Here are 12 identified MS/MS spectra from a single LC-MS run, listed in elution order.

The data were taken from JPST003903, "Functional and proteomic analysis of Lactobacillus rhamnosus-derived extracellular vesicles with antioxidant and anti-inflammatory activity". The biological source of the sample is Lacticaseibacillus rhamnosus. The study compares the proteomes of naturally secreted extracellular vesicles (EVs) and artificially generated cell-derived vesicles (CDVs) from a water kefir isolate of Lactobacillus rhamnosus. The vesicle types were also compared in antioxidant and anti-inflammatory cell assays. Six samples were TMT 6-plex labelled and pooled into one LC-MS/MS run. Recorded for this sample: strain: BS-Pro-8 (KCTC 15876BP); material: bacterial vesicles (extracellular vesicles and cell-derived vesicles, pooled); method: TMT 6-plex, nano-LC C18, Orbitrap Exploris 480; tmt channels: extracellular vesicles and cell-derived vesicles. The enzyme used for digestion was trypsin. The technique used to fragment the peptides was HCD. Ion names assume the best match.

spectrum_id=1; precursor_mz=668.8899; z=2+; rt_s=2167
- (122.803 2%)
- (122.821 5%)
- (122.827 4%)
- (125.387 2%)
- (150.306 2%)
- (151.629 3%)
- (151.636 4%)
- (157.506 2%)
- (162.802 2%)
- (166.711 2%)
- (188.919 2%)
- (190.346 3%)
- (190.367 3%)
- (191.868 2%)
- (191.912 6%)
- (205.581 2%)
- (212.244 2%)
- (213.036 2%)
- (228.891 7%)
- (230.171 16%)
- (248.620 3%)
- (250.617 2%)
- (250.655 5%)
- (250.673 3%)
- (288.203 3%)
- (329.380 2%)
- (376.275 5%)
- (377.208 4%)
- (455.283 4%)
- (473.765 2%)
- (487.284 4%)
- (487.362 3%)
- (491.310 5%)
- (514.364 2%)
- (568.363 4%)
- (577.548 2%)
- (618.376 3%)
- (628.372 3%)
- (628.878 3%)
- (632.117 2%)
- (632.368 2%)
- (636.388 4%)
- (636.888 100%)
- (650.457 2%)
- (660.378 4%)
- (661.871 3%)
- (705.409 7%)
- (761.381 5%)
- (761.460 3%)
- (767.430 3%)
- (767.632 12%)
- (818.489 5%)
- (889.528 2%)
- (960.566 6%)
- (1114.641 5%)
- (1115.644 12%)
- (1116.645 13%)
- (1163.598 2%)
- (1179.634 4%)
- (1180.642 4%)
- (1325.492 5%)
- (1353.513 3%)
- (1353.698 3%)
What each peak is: 376.275 -> y1; 618.376 -> y3; 705.409 -> y4; 818.489 -> y5; 889.528 -> y6; 960.566 -> y7; 377.208 -> b1; 632.368 -> b4; 455.283 -> b3-CH4SO; 568.363 -> b4-CH4SO; 636.888 -> precursor-CH4SO²⁺; 660.378 -> precursor-NH3²⁺; 230.171 -> intact tag
Best candidate: (tmt)-M(ox)AAISNQK(tmt)
Reliability: 90%
Matched intensity: 47%

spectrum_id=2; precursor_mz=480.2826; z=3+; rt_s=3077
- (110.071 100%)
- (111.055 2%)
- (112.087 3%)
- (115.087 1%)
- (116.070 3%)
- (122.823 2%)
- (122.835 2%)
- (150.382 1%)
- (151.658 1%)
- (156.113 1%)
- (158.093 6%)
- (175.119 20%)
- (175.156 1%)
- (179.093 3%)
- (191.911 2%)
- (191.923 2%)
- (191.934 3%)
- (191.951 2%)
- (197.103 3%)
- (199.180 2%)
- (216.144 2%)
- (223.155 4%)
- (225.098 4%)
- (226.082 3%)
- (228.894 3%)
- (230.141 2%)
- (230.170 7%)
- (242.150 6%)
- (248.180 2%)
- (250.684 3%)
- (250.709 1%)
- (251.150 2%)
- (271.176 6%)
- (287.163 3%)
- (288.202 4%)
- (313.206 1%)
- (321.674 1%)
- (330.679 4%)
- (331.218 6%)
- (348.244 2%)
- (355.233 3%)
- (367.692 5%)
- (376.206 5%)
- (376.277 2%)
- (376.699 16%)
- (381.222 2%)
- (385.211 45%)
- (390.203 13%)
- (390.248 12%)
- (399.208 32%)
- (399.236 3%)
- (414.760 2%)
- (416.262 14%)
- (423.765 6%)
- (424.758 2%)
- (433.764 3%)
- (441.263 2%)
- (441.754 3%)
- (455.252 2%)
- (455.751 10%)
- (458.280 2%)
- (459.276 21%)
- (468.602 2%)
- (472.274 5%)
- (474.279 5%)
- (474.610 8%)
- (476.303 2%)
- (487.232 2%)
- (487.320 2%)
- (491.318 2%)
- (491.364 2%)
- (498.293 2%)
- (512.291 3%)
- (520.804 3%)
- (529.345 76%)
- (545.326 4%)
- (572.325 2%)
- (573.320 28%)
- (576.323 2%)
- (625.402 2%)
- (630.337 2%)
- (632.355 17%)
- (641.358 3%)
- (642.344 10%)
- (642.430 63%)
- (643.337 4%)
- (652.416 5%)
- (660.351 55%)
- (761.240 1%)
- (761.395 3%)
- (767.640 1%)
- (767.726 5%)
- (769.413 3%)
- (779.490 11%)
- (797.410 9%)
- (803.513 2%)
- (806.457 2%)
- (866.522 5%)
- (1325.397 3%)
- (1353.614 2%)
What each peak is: 175.119 -> y1; 288.202 -> y2; 416.262 -> y3; 529.345 -> y4; 642.430 -> y5; 779.490 -> y6; 390.248 -> y6²⁺; 866.522 -> y7; 433.764 -> y7²⁺; 331.218 -> b1; 459.276 -> b2; 573.320 -> b3; 660.351 -> b4; 797.410 -> b5; 399.208 -> b5²⁺; 455.751 -> b6²⁺; 512.291 -> b7²⁺; 576.323 -> b8²⁺; 158.093 -> y1-NH3; 271.176 -> y2-NH3; 399.236 -> y3-NH3; 625.402 -> y5-NH3; 313.206 -> y5-NH3²⁺; 424.758 -> y7-H2O²⁺; 441.263 -> b2-H2O; 642.344 -> b4-H2O; 390.203 -> b5-H2O²⁺; 545.326 -> a3; 632.355 -> a4; 769.413 -> a5; 474.279 -> precursor-H2O³⁺; 474.610 -> precursor-NH3³⁺; 197.103 -> internal-SH-CO; 223.155 -> internal-HI-CO; 225.098 -> internal-SH; 242.150 -> internal-LQ; 251.150 -> internal-HI; 355.233 -> internal-ILQ; 110.071 -> Imm-H; 112.087 -> Imm-R-NH3; 230.170 -> intact tag
Best candidate: (tmt)-TQNSHILQLR
Reliability: 99%
Matched intensity: 75%

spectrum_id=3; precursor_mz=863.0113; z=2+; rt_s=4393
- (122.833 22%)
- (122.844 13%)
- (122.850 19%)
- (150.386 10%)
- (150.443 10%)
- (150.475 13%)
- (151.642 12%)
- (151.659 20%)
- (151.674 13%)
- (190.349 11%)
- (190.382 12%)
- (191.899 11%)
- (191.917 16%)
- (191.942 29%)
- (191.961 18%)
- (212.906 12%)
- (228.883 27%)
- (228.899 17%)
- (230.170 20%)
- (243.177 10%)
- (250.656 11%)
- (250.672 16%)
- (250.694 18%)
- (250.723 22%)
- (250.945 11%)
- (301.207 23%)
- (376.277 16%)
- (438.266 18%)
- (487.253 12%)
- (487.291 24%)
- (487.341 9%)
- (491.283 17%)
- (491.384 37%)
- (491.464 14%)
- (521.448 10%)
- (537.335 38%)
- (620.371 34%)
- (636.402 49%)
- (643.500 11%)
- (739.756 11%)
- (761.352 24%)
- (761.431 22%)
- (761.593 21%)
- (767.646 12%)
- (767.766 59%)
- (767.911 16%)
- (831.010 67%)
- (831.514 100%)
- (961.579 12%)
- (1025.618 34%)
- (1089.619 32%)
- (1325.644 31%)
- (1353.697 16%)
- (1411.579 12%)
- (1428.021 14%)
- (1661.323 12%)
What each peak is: 376.277 -> y1; 301.207 -> b1; 438.266 -> b2; 537.335 -> b3; 636.402 -> b4; 961.579 -> b7; 1089.619 -> b8; 1025.618 -> y7-CH4SO; 831.010 -> precursor-CH4SO²⁺; 230.170 -> intact tag; 831.514 -> precursor-CH4SO²⁺+i
Best candidate: (tmt)-AHVVPIDQM(ox)IK(tmt)
Reliability: 99%
Matched intensity: 34% | Protein match: PTS system mannose-specific EIIAB component (manX, A0A0D6U8M1)

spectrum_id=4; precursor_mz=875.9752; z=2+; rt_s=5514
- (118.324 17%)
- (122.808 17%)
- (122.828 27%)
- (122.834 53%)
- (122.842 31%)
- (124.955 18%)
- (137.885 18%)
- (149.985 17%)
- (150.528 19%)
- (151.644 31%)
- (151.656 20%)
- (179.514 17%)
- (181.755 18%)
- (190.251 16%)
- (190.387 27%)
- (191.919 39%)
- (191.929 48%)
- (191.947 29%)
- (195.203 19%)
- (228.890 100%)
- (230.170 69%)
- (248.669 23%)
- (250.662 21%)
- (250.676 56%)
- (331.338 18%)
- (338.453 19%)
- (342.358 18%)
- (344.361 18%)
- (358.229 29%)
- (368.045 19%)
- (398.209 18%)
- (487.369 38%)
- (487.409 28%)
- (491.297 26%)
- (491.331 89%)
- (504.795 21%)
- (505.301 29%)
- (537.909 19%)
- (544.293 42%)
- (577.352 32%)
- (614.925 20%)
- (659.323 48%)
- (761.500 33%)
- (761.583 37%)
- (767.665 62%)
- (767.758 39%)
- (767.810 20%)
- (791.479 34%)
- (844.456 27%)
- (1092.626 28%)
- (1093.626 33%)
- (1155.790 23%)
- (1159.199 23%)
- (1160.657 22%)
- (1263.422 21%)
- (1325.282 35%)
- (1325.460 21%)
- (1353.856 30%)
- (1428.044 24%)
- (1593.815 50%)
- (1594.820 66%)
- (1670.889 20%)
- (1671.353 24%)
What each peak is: 577.352 -> y4; 791.479 -> y6; 1092.626 -> y9; 358.229 -> b1; 544.293 -> b3; 659.323 -> b4; 230.170 -> intact tag; 1093.626 -> y9+i
Best candidate: (tmt)-QADDGMITLSGGK(tmt)
Reliability: 90%
Matched intensity: 16% | Protein match: Alpha-glycerophosphate oxidase (glpO, A0A7Y7UJ51)

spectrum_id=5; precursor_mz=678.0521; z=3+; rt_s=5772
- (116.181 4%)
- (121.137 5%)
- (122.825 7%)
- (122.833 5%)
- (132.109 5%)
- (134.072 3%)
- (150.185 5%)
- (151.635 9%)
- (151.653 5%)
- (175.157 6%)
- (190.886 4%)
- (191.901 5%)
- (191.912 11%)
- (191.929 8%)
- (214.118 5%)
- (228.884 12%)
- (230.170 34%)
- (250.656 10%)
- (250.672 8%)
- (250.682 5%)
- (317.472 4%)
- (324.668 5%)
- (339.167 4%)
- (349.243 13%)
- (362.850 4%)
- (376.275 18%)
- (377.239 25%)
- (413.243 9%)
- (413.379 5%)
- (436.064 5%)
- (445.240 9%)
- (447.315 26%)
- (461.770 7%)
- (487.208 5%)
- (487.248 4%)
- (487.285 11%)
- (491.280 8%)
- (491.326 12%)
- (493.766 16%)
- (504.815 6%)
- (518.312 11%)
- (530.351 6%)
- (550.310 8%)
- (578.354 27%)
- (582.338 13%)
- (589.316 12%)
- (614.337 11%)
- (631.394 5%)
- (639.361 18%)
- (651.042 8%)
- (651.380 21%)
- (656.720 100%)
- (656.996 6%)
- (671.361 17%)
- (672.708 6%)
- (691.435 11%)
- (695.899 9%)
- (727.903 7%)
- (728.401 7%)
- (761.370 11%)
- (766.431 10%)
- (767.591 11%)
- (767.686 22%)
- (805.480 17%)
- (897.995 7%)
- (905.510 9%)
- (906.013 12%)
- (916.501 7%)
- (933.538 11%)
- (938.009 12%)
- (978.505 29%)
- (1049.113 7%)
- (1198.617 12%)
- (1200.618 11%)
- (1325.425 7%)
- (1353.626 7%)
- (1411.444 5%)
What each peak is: 376.275 -> y1; 447.315 -> y2; 578.354 -> y3; 691.435 -> y4; 805.480 -> y5; 933.538 -> y6; 324.668 -> b3²⁺; 445.240 -> b5²⁺; 493.766 -> b6²⁺; 550.310 -> b7²⁺; 614.337 -> b8²⁺; 671.361 -> b9²⁺; 727.903 -> b10²⁺; 916.501 -> y6-NH3; 656.720 -> precursor-CH4SO³⁺; 230.170 -> intact tag; 728.401 -> b10²⁺+i
Best candidate: (tmt)-M(ox)RDIQPIQNLMAK(tmt)
Reliability: 99%
Matched intensity: 38% | Protein match: UPF0342 protein BWR10_08440 (BWR10_08440, A0A0D6UEF9)

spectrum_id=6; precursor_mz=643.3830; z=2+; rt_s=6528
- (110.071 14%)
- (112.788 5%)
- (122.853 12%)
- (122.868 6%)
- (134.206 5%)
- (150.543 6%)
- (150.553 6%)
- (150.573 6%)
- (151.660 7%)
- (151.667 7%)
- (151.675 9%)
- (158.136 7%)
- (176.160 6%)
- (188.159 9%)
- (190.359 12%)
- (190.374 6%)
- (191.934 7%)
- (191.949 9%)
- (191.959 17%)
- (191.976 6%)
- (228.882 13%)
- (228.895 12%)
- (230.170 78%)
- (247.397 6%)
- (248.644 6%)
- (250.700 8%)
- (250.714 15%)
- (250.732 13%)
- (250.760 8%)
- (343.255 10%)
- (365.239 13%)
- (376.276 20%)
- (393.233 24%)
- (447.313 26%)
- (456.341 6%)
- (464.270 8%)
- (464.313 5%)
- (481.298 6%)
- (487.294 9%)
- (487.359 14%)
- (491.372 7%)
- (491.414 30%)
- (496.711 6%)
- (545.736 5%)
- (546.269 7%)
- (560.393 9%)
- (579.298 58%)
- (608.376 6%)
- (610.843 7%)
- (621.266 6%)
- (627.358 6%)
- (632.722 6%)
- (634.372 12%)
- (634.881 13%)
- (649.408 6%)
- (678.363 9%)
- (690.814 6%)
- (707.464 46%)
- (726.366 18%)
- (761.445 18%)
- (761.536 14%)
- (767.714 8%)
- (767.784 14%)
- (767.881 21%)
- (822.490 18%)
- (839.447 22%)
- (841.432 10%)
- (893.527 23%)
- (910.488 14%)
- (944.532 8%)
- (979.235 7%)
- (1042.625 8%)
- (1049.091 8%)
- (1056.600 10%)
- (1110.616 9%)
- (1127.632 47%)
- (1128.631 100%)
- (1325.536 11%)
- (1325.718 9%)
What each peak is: 376.276 -> y1; 447.313 -> y2; 560.393 -> y3; 707.464 -> y4; 822.490 -> y5; 893.527 -> y6; 393.233 -> b1; 464.270 -> b2; 579.298 -> b3; 726.366 -> b4; 839.447 -> b5; 910.488 -> b6; 365.239 -> a1; 634.372 -> precursor-H2O²⁺; 230.170 -> intact tag
Best candidate: (tmt)-YADFLAK(tmt)
Reliability: 99%
Matched intensity: 35% | Protein match: tRNA uridine 5-carboxymethylaminomethyl modification enzyme MnmG (mnmG, A0AAP8LWD8)

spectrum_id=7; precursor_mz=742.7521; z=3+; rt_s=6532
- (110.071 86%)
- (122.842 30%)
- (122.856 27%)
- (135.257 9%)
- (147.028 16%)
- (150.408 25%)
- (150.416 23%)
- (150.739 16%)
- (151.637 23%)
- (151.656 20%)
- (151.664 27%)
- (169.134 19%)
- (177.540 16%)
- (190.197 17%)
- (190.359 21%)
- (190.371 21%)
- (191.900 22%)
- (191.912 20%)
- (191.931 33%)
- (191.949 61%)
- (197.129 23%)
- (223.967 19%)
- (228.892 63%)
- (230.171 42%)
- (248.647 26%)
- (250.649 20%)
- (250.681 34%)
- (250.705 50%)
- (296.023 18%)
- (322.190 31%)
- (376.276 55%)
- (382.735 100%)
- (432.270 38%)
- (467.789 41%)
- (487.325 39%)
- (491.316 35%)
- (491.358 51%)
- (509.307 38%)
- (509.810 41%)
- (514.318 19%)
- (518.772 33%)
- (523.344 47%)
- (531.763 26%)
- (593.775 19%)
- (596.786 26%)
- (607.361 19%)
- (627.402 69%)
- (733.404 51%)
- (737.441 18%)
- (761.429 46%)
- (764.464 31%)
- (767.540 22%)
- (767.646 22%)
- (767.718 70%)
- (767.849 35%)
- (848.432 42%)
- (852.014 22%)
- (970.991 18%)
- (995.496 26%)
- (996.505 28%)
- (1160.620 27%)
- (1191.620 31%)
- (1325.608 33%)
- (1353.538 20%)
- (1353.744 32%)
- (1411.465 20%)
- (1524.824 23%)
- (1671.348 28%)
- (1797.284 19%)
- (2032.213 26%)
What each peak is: 376.276 -> y1; 733.404 -> y5; 848.432 -> y6; 995.496 -> y7; 1191.620 -> y9; 514.318 -> b3; 627.402 -> b4; 764.464 -> b5; 382.735 -> b5²⁺; 432.270 -> b6²⁺; 467.789 -> b7²⁺; 509.307 -> b8-H2O²⁺; 607.361 -> b10-H2O²⁺; 110.071 -> Imm-H; 230.171 -> intact tag; 509.810 -> b8-H2O²⁺+i; 996.505 -> y7+i
Best candidate: (tmt)-NLGIHVATPVFDGANDK(tmt)
Reliability: 99%
Matched intensity: 34% | Protein match: DNA-directed RNA polymerase subunit beta (rpoB, A0AAQ2MYH5)

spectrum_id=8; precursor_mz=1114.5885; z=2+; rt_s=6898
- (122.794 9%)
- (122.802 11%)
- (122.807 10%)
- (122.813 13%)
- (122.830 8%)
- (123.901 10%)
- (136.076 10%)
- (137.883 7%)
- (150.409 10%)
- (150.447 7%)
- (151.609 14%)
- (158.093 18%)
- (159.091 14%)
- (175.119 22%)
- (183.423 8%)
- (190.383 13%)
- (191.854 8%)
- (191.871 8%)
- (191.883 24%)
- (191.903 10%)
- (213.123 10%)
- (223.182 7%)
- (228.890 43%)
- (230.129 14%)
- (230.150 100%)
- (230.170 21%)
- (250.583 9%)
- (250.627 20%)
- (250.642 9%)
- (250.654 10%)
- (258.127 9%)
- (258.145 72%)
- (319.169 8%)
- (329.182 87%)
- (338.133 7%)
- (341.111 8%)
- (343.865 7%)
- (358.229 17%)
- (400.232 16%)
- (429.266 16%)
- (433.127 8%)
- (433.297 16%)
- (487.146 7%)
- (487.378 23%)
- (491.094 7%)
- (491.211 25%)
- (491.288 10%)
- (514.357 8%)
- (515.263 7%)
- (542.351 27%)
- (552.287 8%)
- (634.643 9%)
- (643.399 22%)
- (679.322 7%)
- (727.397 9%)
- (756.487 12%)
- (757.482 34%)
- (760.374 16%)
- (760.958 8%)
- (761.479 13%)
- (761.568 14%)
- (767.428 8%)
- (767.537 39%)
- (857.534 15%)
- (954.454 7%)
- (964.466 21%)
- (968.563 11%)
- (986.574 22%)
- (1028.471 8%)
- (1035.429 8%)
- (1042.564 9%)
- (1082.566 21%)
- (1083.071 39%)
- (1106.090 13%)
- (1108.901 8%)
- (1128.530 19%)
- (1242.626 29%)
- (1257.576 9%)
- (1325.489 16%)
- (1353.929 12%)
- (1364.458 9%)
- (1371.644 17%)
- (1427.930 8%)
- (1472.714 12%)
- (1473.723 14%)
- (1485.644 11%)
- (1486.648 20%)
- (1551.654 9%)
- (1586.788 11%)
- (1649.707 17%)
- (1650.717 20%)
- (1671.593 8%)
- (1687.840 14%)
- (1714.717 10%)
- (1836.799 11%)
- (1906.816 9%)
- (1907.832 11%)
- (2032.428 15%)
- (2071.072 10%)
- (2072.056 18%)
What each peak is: 175.119 -> y1; 400.232 -> y3; 1242.626 -> y10; 1472.714 -> y12; 358.229 -> b2; 429.266 -> b3; 542.351 -> b4; 643.399 -> b5; 756.487 -> b6; 857.534 -> b7; 986.574 -> b8; 158.093 -> y1-NH3; 968.563 -> b8-H2O; 514.357 -> a4; 1106.090 -> precursor-NH3²⁺; 230.170 -> intact tag; 1473.723 -> y12+i
Best candidate: (tmt)-GAALTITEPELNQNFPQR
Reliability: 90%
Matched intensity: 19% | Protein match: UDP-N-acetylglucosamine--N-acetylmuramyl-(pentapeptide) pyrophosphoryl-undecaprenol N-acetylglucosamine transferase (murG, A0A508Z389)

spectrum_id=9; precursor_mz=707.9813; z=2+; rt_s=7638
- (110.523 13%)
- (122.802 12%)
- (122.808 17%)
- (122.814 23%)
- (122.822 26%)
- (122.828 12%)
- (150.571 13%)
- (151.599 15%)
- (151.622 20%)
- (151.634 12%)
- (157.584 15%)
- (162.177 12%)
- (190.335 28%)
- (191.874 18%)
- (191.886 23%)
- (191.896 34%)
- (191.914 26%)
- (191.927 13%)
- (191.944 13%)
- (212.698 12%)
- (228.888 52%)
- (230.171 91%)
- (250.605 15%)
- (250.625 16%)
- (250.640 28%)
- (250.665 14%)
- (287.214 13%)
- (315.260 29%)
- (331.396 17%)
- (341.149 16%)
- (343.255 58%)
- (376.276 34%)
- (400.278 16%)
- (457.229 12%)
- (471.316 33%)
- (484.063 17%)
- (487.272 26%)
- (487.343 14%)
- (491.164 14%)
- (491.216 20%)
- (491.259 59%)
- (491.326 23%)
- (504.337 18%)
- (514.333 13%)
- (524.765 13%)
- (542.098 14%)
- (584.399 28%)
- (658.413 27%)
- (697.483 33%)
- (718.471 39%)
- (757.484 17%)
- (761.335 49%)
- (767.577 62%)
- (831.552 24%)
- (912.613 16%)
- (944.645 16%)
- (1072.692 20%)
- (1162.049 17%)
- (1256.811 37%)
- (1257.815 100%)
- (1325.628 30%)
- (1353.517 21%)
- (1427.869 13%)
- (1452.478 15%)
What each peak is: 376.276 -> y1; 504.337 -> y2; 718.471 -> y4; 831.552 -> y5; 944.645 -> y6; 1072.692 -> y8; 343.255 -> b1; 400.278 -> b2; 471.316 -> b3; 584.399 -> b4; 697.483 -> b5; 315.260 -> a1; 230.171 -> intact tag
Best candidate: (tmt)-IGALITIQK(tmt)
Reliability: 90%
Matched intensity: 28% | Protein match: Diadenylate cyclase (dacA, A0A2A5L6R6)

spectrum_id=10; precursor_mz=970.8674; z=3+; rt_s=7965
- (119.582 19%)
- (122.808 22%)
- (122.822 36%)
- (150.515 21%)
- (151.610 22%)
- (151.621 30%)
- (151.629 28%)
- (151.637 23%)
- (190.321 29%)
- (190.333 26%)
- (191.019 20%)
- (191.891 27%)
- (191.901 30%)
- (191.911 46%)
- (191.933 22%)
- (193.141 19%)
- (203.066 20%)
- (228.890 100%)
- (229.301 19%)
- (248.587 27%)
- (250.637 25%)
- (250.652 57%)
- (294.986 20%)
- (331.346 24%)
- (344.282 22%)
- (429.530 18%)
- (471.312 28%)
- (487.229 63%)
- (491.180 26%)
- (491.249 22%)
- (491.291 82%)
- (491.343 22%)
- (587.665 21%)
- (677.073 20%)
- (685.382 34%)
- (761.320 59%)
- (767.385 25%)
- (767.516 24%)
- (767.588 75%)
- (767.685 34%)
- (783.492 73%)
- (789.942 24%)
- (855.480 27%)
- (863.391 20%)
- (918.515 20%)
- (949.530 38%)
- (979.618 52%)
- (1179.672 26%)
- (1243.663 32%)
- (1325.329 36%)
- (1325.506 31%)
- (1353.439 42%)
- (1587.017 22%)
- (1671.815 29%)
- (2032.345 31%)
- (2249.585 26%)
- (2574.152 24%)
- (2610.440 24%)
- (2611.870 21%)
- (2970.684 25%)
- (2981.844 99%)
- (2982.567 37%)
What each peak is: 685.382 -> y4; 855.480 -> y6; 1243.663 -> y10; 471.312 -> b2; 783.492 -> b5; 979.618 -> b7; 1179.672 -> y10-CH4SO; 949.530 -> precursor-CH4SO³⁺
Best candidate: (tmt)-IQVVNPVGSGDSTLAGLAM(ox)GIHDGK(tmt)
Reliability: 90%
Matched intensity: 15% | Protein match: Tagatose-6-phosphate kinase (lacC, A0A7Y7QE88)

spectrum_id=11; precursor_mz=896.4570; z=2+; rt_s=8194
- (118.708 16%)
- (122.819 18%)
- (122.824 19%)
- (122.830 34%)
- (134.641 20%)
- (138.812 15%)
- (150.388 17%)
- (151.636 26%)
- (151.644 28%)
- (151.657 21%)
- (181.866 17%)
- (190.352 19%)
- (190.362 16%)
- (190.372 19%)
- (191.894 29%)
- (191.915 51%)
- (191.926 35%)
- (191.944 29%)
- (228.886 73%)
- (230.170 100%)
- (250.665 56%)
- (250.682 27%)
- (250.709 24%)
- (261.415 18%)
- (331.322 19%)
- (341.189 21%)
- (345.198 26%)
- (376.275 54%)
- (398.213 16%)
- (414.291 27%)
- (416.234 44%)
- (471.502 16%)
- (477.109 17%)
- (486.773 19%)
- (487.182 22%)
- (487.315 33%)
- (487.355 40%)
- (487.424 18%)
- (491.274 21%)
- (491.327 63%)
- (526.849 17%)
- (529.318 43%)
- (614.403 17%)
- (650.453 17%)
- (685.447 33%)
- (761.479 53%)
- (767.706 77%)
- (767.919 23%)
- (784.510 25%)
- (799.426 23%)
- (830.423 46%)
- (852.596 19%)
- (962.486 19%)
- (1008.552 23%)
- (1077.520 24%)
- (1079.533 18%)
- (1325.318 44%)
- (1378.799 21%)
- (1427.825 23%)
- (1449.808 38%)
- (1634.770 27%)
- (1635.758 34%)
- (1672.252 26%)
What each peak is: 376.275 -> y1; 799.426 -> y4; 962.486 -> y5; 1077.520 -> y6; 345.198 -> b1; 416.234 -> b2; 529.318 -> b3; 830.423 -> b5; 230.170 -> intact tag
Best candidate: (tmt)-DALWDYYMEK(tmt)
Reliability: 99%
Matched intensity: 20% | Protein match: Uncharacterized protein (BWR10_11775, A0A0E3CPJ0)

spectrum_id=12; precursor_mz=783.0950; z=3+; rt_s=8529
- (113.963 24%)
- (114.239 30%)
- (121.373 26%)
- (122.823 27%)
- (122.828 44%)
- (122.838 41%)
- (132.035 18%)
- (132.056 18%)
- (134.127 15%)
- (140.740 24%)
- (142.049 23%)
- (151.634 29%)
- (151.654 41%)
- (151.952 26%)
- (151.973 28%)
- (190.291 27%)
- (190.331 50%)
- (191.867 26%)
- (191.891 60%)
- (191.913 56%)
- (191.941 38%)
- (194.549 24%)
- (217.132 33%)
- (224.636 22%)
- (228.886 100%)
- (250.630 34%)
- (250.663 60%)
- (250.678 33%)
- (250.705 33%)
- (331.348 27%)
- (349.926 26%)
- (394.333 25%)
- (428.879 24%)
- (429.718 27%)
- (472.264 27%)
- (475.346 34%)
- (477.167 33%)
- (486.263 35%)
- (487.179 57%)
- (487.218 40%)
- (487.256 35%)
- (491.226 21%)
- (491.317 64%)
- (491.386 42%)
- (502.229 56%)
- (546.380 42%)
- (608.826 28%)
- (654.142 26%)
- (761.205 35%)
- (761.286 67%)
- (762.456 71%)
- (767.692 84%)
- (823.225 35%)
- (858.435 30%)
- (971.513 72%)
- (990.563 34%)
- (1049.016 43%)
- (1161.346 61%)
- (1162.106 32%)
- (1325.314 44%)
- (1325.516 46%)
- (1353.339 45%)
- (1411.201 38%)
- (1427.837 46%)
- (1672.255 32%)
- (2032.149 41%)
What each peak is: 475.346 -> y2; 546.380 -> y3; 762.456 -> y5; 990.563 -> y7; 858.435 -> b6; 429.718 -> b6²⁺; 971.513 -> b7; 486.263 -> b7²⁺
Best candidate: (tmt)-THEGGFLPFAADISEAVK(tmt)
Reliability: 90%
Matched intensity: 14% | Protein match: Beta-glucuronidase (uidA, A0A7Y7QF62)